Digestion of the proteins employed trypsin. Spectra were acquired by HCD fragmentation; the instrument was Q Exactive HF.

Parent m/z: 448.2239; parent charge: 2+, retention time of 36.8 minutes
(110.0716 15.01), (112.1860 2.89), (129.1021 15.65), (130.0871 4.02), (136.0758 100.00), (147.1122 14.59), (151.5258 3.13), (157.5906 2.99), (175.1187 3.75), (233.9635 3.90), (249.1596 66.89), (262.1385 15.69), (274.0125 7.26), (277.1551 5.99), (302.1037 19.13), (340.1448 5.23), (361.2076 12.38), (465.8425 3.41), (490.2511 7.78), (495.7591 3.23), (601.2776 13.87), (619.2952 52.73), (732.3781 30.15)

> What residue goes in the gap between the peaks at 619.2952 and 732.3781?
The observed gap, 113.0829, agrees with the residue mass of leucine or isoleucine (L/I), 113.0841.

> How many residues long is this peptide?
Residues: 7.

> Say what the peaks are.
147.1122 [y_1] | 262.1385 [y_2] | 361.2076 [y_3] | 490.2511 [y_4] | 619.2952 [y_5] | 732.3781 [y_6] | 277.1551 [b_2] | 129.1021 [y_1-H2O] | 130.0871 [y_1-NH3] | 601.2776 [y_5-H2O] | 249.1596 [a_2] | 136.0758 [Y immonium]

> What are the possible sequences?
{"YLEEVDK": "99%"}

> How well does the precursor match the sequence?
Taking 448.2240 as the calculated m/z, the error equals -0.2 ppm.